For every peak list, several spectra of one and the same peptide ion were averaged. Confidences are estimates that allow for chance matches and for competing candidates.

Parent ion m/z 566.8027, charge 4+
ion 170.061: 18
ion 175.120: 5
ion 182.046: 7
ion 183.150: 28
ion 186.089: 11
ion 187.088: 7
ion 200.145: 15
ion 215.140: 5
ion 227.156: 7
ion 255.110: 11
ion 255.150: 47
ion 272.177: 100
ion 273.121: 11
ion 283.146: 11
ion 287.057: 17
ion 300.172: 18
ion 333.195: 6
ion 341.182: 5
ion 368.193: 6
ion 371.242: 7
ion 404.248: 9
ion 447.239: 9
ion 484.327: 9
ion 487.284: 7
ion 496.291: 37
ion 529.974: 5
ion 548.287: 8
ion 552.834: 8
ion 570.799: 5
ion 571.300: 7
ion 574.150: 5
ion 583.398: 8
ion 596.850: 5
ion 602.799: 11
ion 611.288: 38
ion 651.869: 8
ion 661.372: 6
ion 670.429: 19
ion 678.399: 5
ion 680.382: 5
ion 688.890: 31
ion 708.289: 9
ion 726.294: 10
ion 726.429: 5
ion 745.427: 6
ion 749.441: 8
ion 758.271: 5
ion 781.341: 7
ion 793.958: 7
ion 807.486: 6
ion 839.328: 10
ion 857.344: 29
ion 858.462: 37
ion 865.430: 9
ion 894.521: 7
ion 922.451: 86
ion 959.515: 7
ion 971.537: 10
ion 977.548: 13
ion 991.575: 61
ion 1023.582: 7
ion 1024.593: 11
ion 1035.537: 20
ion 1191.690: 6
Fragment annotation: 175.120 is y_1, 371.242 is y_3, 484.327 is y_4, 583.398 is y_5, 670.429 is y_6, 807.486 is y_7, 404.248 is y_7²⁺, 894.521 is y_8, 991.575 is y_9, 496.291 is y_9²⁺, 552.834 is y_10²⁺, 1191.690 is y_11, 688.890 is y_13²⁺, 745.427 is y_14²⁺, 793.958 is y_15²⁺, 255.150 is y_2-NH3, 487.284 is y_9-H2O²⁺, 651.869 is y_12-NH3²⁺, 680.382 is y_13-NH3²⁺, 186.089 is int(GQ), 255.110 is int(GQS-H2O), 273.121 is int(GQS)
Sequences that fit:
* LAVC(cam)SM(ox)PIGQSLPSHSVIVPR [secure, 99%]
Formula: C98H166N28O29S2 | Calculated monoisotopic mass: 2263.1817 Da | Matched intensity: 34% | Bonds covered: 13 of 20 | Protein's organism: Escherichia coli | Stretches of unproven order: L1-M6, G9-Q10, V19-P20

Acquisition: Derived from Escherichia coli. Fragmentation by HCD.